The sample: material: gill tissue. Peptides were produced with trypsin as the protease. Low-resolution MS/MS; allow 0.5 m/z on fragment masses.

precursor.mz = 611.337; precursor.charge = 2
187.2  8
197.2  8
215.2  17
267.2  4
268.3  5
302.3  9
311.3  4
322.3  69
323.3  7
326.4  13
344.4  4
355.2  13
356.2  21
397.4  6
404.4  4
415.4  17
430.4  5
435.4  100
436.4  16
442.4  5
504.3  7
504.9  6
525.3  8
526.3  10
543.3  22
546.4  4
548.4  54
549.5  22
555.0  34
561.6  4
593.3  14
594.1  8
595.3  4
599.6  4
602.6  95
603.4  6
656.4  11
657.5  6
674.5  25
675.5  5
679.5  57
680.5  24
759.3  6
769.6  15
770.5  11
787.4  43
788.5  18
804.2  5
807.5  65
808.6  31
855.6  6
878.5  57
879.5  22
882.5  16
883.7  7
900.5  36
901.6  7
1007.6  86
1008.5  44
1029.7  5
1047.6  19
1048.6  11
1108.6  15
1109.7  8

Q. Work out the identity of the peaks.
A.
322.3 y2
435.4 y3
548.4 y4
679.5 y5
807.5 y6
404.4 y6++
878.5 y7
1007.6 y8
504.3 y8++
1108.6 y9
555.0 y9++
215.2 b2
415.4 b4
543.3 b5
674.5 b6
787.4 b7
900.5 b8
1047.6 b9
197.2 b2-H2O
326.4 b3-H2O
397.4 b4-H2O
525.3 b5-H2O
526.3 b5-NH3
656.4 b6-H2O
882.5 b8-H2O
1029.7 b9-H2O
187.2 a2
602.6 p-H2O++
436.4 y3 isotope
549.5 y4 isotope
675.5 b6 isotope
680.5 y5 isotope
788.5 b7 isotope
808.6 y6 isotope
879.5 y7 isotope
901.6 b8 isotope
1008.5 y8 isotope
1048.6 b9 isotope
1109.7 y9 isotope

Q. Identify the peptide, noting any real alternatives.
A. ITEAQMLLFR
Posterior probability: 0.99

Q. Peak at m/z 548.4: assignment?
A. m/z 548.4 is identified as y4, representing the last 4 residues (LLFR), charge 1+.